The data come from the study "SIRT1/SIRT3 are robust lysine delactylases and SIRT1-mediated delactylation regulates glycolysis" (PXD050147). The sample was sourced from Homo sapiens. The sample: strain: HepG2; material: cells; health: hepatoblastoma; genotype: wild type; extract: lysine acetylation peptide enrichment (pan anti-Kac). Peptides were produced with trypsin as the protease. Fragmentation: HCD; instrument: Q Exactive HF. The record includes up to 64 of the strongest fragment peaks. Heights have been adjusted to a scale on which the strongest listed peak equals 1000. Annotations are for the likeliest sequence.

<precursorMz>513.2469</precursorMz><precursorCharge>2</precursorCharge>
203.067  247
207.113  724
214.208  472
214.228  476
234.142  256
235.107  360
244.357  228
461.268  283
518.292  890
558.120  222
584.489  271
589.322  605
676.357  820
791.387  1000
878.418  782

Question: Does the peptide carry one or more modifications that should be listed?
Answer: Yes, the peptide bears acetylation on K8.

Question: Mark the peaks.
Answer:
207.113,a2
234.142,y2
235.107,b2
461.268,y4
518.292,y5
589.322,y6
676.357,y7
791.387,y8
878.418,y9

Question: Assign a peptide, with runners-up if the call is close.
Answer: FSDSAGGK[Acetyl]SK (confidence 98%)

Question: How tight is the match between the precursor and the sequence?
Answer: The calculated m/z is 513.2485, so the error is -3.2 ppm.